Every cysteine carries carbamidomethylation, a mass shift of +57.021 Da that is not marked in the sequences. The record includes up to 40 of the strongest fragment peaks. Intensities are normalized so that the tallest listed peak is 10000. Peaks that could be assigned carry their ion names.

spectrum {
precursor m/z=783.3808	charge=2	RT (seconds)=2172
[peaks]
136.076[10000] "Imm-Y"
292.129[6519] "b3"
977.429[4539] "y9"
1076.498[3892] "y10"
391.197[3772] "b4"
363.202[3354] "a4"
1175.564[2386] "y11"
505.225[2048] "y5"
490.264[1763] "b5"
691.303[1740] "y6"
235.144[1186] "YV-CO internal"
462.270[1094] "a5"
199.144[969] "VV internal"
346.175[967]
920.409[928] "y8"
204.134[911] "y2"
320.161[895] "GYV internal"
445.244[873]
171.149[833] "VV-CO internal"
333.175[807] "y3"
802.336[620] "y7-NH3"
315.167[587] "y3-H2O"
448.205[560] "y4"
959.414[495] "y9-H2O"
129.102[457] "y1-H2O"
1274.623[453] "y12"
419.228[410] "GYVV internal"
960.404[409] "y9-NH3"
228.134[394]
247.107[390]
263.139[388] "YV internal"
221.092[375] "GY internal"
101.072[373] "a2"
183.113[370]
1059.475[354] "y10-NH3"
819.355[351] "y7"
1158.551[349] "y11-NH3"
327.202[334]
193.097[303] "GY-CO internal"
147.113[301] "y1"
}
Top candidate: AGYVVVGTQWGDEGK
Chance of being right: 99%
Chemical formula: C70H104N18O23 | Calculated mass: 1564.7522 Da | Matched intensity: 94% | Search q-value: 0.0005 | Observed mass: 1564.747 Da | Order taken from the database: A1-Y3

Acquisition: Proteins were subjected to digestion with trypsin. MS2 spectra: HCD, acquired on Q Exactive HF.